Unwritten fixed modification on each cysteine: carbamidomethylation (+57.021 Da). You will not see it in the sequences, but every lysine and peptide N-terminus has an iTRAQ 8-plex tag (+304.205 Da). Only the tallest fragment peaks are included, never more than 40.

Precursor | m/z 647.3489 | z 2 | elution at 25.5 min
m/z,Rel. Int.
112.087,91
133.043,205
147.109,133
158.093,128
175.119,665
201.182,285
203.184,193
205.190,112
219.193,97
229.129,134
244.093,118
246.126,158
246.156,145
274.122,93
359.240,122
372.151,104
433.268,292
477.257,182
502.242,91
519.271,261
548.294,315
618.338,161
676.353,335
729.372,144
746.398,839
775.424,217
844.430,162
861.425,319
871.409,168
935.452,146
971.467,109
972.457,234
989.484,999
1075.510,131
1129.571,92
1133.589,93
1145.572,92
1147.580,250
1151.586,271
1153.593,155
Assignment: QDQVCIAR
Confidence: high, 99%
PTMs: only the fixed ones | Chemical formula: C46[13C]7H92N17[15N]O17S | Calculated mass: 1292.6814 Da | Intensity explained: 56% | Precursor neutral mass: 1292.683 Da | Order taken from the database: none
Assigned peaks:
112.087: imm R-NH3
133.043: imm C(cam)
158.093: y1-NH3
175.119: y1
229.129: y2-NH3
244.093: internal DQ
246.126: internal CI-CO
246.156: y2
274.122: internal CI
359.240: y3
433.268: b1
502.242: y4-NH3
519.271: y4
548.294: b2
618.338: y5
676.353: b3
729.372: y6-NH3
746.398: y6
775.424: b4
861.425: y7
935.452: b5

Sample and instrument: The analysed material came from Capra hircus. Experimental condition: strain: Anhui white goat; material: ovary; itraq mix: prepubertal and pubertal ovaries. Enzyme: trypsin. Instrument of acquisition: Q Exactive HF.